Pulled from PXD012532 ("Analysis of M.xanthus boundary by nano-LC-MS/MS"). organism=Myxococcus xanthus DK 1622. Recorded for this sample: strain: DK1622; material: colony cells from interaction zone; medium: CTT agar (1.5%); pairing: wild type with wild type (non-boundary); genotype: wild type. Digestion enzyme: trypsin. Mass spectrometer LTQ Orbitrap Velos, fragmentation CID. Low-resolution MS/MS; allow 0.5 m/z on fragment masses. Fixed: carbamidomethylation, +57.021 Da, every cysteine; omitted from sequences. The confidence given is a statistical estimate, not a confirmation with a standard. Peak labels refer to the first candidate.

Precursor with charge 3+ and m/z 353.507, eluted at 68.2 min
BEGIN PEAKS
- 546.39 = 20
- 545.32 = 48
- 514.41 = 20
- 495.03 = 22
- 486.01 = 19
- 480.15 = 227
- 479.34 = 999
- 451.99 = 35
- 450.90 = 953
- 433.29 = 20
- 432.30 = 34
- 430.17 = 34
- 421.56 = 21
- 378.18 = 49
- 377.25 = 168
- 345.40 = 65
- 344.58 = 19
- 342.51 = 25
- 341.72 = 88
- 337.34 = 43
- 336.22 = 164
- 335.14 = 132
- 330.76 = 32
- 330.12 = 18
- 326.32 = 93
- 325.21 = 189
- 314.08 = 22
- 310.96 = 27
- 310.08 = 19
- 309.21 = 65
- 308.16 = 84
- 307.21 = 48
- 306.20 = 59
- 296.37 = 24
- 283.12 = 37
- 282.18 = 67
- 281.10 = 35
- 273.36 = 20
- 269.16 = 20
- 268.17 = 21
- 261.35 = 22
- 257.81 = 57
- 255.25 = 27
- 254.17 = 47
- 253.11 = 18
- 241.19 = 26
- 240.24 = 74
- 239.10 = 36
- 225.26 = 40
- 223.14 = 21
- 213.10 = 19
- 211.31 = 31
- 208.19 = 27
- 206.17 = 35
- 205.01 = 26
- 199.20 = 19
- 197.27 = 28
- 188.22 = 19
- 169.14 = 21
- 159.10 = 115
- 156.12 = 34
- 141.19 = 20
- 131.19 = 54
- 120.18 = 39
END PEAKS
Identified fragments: 156.12 y1 +H; 432.30 y3 +FE; 545.32 y4 +L; 341.72 y5^2+ +H; 450.90 y7^2+ +FA; 479.34 y8^2+ +G; 159.10 b2 +TG; 306.20 b3 +F; 514.41 b5 +AH; 377.25 b4 or y6^2+; 120.18 F immonium; 546.39 y4 isotope
Peptide: TGFAHLFEH, probability 0.99
Formula: C50H67N13O13 | Calculated monoisotopic mass: 1057.4981 Da | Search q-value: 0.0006 | Source protein: Peptidase, M16 (Pitrilysin) family (MXAN_1623, Q1DBU8) | Taxon: Myxococcus xanthus | Observed mass: 1057.499 Da | Peptide ends: one end was not made by the enzyme | Order not fixed by the main ion series: F7-E8